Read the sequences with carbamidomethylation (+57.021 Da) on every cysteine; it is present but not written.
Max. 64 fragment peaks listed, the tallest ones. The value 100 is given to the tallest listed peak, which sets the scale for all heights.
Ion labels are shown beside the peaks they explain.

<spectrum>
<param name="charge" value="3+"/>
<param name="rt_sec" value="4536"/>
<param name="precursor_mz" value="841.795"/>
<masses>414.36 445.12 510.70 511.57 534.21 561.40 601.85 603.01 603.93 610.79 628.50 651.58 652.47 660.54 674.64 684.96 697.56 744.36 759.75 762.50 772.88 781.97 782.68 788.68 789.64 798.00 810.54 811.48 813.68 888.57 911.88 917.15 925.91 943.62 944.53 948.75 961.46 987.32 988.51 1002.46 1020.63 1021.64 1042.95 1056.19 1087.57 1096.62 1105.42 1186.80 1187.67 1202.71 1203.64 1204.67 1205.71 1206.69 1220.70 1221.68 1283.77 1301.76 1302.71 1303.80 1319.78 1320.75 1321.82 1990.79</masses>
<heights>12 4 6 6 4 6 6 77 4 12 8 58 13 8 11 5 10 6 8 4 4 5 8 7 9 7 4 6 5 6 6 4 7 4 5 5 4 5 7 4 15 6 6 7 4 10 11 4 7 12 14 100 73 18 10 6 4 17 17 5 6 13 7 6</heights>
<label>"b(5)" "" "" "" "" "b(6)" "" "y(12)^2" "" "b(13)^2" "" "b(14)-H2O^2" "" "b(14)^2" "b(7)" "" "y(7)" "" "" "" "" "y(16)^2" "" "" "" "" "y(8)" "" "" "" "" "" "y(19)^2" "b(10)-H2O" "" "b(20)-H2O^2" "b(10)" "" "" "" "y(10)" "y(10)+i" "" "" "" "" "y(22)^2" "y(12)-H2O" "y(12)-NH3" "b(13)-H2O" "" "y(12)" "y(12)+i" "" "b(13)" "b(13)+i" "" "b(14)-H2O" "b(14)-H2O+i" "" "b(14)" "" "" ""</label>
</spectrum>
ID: SGGIVFLSSISATVPSPLLSAYAGTK
Assignment confidence: fairly confident
Mods: none
Calculated monoisotopic mass: 2522.3632 Da
Explained intensity: 67%
Bond coverage: 10 of 25
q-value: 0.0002
Taxon: Trypanosoma cruzi
Observed mass: 2522.363 Da
Order not shown by the fragments: S1-I4, S8-I10, S11-T13, P15-S16, P17-L18, S20-K26

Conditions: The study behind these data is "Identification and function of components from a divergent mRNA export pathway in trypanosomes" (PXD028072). The sample was prepared from Trypanosoma cruzi Dm28c. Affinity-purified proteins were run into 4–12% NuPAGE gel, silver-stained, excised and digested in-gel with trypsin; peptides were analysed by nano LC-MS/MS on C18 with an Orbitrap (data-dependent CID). The sample: strain: Dm28c; genotype: wild type. Proteolytic enzyme: trypsin. MS used: LTQ Orbitrap XL ETD. Fragment m/z values are accurate only to about 0.5.